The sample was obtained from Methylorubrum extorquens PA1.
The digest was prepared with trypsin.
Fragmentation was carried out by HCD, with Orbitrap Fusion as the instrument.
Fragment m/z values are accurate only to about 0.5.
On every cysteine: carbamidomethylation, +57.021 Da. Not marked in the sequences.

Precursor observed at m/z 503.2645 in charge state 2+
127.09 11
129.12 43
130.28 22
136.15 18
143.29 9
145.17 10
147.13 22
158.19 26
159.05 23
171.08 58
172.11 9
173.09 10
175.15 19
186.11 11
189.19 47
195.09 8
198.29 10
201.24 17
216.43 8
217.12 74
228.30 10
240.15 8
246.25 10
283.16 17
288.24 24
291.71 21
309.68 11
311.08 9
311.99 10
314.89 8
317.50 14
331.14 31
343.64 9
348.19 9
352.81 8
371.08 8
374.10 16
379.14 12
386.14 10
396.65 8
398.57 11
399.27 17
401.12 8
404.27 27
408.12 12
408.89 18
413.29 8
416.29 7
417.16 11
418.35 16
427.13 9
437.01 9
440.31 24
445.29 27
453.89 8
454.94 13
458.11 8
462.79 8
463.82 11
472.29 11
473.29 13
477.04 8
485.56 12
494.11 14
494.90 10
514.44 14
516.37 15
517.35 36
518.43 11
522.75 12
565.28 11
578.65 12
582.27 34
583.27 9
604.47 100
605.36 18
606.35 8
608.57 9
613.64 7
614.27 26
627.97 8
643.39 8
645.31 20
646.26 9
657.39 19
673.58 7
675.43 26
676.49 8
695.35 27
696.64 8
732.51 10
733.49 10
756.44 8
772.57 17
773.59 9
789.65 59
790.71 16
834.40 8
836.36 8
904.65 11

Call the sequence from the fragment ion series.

Precursor m/z = 503.2645, charge = 2+, neutral mass = 1004.514 Da.

y ladder, read from the C-terminal end, beginning with water plus a proton (19.018):
y1 147.13: +128.11 = K/Q
y2 246.25: +99.12 = V
y4 404.27: +158.02 = a mass that would fit A + S, or G + T
y5 517.35: +113.08 = L/I
y6 604.47: +87.12 = S
y7 675.43: +70.96 = A
y8 789.65: +114.22 = N
Difference between MH+ and the last y ion: 215.87 = a mass that would fit D + T, or E + S

b series, read from the N-terminus, beginning at a proton (1.007):
b2 217.12: +216.11 = a mass that would fit D + T, or E + S
b3 331.14: +114.02 = N

Combined: (216.11 Da)NASL(158.02 Da)V(K/Q). These steps give only the mass of each gap. L is written for L/I.

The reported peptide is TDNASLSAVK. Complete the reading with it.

216.11: TD, 216.075 by calculation
158.02: SA, 158.069 by calculation
Total: 1004.514 Da calculated, 1004.514 Da from the precursor.

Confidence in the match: 0.99
Interpreted peaks: y1-H2O = 129.12, y1 = 147.13, a2 = 189.19, b2 = 217.12, y2 = 246.25, b3 = 331.14, y4 = 404.27, y5 = 517.35, y5 isotope = 518.43, y6 = 604.47, y6 isotope = 605.36, y7-H2O = 657.39, y7 = 675.43, y7 isotope = 676.49, y8 = 789.65, y8 isotope = 790.71